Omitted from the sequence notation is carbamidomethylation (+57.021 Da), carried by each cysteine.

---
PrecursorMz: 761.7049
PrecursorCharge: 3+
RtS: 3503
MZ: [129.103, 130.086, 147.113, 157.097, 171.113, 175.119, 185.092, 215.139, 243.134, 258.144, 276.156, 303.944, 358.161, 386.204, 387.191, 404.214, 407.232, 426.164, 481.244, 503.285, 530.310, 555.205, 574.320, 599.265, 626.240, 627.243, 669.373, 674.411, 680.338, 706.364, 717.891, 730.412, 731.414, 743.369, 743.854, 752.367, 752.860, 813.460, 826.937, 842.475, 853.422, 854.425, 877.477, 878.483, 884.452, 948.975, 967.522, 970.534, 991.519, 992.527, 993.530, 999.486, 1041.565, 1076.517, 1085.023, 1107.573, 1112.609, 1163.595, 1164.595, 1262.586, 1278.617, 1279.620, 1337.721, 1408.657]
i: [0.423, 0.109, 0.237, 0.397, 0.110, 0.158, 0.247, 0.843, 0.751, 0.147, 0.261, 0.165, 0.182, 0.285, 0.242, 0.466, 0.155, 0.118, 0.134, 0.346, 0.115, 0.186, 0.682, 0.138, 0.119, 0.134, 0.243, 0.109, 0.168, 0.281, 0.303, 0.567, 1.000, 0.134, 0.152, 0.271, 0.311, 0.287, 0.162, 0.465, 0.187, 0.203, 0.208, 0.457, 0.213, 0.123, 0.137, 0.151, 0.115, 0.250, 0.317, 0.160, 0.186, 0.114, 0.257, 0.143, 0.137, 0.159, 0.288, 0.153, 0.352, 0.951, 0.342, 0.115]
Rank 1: IGN[Deamidated]TEDGALPKEDEPSVGQVAR (0.50); or IGNTEDGALPKEDEPSVGQVAR with an M+1 precursor (0.40)
Either deamidation, or the instrument picked a heavier isotope.
Source protein: (E3-independent) E2 ubiquitin-conjugating enzyme UBE2O (Ube2o, Q6ZPJ3)
Organism: Mus musculus
Observed mass: 2282.093 Da
Peak annotations, assuming the first:
- 813.460: y8
- 706.364: y13++
- 387.191: b4
- 884.452: y17++
- 826.937: y16++
- 999.486: y19++
- 175.119: y1
- 407.232: y8++
- 258.144: a3
- 948.975: y18++
- 530.310: y5
- 1076.517: y21-H2O++
- 171.113: b2

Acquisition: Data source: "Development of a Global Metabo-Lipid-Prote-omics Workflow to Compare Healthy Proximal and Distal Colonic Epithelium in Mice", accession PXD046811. Taxonomy: Mus musculus. Sample details: genotype: wild type; health: healthy. The protein sample was treated with trypsin for digestion. How were the spectra acquired? On Q Exactive HF-X, using HCD.